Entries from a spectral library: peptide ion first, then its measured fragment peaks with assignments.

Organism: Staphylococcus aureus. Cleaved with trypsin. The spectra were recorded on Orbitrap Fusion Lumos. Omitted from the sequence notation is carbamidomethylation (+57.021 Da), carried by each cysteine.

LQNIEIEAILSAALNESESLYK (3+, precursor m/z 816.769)
911.487 (1.00)[b(8)] 1041.660 (0.85) 1154.745 (0.83) 1082.543 (0.54)[y(9)]
1311.650 (0.54)[y(12)] 1024.574 (0.50)[b(9)] 381.122 (0.46) 969.457 (0.43)[y(8)]
970.625 (0.40) 1631.911 (0.38) 1153.581 (0.34)[y(10)] 840.448 (0.33)[b(7)]
1224.616 (0.31)[y(11)] 857.537 (0.31) 1253.815 (0.28) 726.370 (0.27)[y(6)]
669.381 (0.25) 782.465 (0.23) 855.413 (0.22)[y(7)] 510.292 (0.22)[y(4)]
290.113 (0.21) 1424.729 (0.21)[y(13)] 598.333 (0.19) 711.417 (0.18)
242.149 (0.16)[b(2)] 310.175 (0.15)[y(2)] 894.465 (0.14)[b(8)-NH3] 783.430 (0.14)
133.042 (0.14) 970.448 (0.13) 136.075 (0.12)[immonium Y] 427.254 (0.12)[int. IEAI]
389.182 (0.12) 540.338 (0.11) 798.402 (0.11) 232.110 (0.10)
728.494 (0.10) 502.325 (0.10) 615.408 (0.10) 317.127 (0.09)
Est. probability: 0.98

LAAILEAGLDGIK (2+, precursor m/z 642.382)
915.515 (1.00)[y(9)] 802.430 (0.57)[y(8)] 256.165 (0.49)[b(3)] 1099.633 (0.40)[y(11)]
185.128 (0.36)[b(2)] 673.387 (0.36)[y(7)] 1028.596 (0.22)[y(10)] 157.133 (0.18)[a(2)]
602.350 (0.16)[y(6)] 317.218 (0.15)[y(3)] 341.254 (0.12)[a(4)] 369.250 (0.11)[b(4)]
1170.676 (0.07)[y(12)] 120.080 (0.07) 432.245 (0.07)[y(4)] 784.416 (0.06)[y(8)-H2O]
298.212 (0.05)[int. AIL] 219.149 (0.05) 943.550 (0.04) 1027.168 (0.04)
147.113 (0.04)[y(1)] 211.144 (0.04) 243.133 (0.04)[int. LE] 458.265 (0.03)[y(9) 2+]
438.303 (0.03) 367.205 (0.03) 378.684 (0.03) 235.107 (0.03)
176.179 (0.03) 129.102 (0.02)[y(1)-H2O] 199.179 (0.02) 143.118 (0.02)
130.087 (0.02)[y(1)-NH3] 209.135 (0.02) 144.667 (0.01) 125.869 (0.01)
127.082 (0.01)
Est. probability: 0.99